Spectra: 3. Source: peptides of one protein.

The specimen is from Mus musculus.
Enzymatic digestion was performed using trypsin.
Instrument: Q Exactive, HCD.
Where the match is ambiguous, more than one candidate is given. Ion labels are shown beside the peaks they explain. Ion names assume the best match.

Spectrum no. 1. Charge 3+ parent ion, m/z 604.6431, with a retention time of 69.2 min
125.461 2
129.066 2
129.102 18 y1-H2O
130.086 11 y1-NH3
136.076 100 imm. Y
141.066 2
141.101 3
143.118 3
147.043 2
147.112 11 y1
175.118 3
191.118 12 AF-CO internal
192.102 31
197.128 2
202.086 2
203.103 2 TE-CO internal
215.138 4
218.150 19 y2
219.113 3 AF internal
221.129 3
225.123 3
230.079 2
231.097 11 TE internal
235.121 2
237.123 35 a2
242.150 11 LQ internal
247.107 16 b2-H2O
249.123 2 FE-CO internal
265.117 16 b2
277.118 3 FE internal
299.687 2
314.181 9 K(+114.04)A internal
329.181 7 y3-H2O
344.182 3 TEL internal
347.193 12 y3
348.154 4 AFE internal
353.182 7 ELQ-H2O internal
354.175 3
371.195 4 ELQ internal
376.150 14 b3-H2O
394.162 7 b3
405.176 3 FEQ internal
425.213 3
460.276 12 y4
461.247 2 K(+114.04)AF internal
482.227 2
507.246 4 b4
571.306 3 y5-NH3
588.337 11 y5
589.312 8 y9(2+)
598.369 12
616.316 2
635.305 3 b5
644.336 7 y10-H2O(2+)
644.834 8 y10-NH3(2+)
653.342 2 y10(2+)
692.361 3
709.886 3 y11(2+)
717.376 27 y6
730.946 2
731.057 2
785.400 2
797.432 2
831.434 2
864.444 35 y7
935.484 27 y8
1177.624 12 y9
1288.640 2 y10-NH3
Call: YTELQK(+114.04)AFEQLEAK 99%

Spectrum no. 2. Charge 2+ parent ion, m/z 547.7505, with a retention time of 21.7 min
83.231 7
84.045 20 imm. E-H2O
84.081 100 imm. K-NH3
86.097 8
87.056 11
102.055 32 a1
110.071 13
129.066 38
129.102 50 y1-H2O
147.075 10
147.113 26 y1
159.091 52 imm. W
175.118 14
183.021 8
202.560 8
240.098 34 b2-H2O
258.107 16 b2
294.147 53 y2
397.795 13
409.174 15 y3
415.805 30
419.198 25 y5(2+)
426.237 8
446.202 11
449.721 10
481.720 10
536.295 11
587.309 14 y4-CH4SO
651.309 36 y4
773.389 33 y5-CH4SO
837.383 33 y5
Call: EQWK(+114.04)DM(+15.99)K 99%

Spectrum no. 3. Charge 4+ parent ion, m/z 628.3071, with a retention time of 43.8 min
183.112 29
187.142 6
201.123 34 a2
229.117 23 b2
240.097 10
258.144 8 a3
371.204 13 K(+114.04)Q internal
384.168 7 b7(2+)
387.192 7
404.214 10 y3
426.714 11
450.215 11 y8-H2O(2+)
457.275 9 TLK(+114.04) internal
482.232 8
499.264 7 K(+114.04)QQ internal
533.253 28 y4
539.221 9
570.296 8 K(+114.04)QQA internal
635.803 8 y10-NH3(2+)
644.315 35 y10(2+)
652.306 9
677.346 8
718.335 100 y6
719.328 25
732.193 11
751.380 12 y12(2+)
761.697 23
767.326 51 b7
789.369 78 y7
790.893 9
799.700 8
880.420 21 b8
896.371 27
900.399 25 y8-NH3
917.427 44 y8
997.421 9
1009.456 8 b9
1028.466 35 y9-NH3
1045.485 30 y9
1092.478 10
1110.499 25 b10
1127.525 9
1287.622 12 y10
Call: LDGSHQELETLK(+114.04)QQAGQEQEK 99%

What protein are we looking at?
Outer kinetochore KNL1 complex subunit ZWINT (Zwint, Q9CQU5).

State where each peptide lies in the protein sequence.
EQWKDMK (100-106), YTELQKAFEQLEAK (134-147), LDGSHQELETLKQQAGQEQEK (190-210).

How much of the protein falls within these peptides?
42 of the 252 residues, or 17%.